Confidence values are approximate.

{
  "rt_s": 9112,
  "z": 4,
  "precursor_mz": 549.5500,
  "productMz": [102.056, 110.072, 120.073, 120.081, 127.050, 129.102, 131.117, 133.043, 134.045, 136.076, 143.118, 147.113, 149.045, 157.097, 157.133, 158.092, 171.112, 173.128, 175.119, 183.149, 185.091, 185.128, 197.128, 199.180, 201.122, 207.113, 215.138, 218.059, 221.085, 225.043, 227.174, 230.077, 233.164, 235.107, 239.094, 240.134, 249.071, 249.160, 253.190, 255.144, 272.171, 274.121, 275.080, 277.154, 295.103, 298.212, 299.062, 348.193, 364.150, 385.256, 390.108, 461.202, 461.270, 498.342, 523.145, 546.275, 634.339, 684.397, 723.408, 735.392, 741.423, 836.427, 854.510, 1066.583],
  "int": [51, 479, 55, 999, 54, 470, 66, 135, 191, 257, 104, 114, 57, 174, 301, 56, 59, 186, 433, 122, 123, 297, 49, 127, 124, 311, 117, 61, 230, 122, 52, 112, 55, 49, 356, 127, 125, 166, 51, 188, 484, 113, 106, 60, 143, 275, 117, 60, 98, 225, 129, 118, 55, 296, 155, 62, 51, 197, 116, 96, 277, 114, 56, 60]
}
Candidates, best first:
  LPSFELLHKEM[+15.9949]LGGEIIPR (high)
Modifications: oxidation on M11; Chemical formula: C100H163N25O28S; Theoretical neutral mass: 2194.1820 Da; Precursor mass error: -5.1 ppm; Explained intensity: 40%; Cleavages seen: 7 of 18; Organism: Homo sapiens; Measured neutral mass: 2194.171 Da; Residues whose order the peaks leave open: L1-M11, G14-E15
Peak assignments:
ion	m/z
y1	175.119
y2	272.171
y3	385.256
y4	498.342
y6	684.397
y7	741.423
y8	854.510
y1-NH3	158.092
y2-NH3	255.144
y7-H2O	723.408
y10-CH4SO	1066.583
a2	183.149
internal SFE	364.150
internal PSFE	461.202
imm(E)	102.056
imm(H)	110.072
imm(F)	120.081

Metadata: The specimen is from Homo sapiens. Proteolysis was carried out with trypsin. Fragmentation mode: HCD.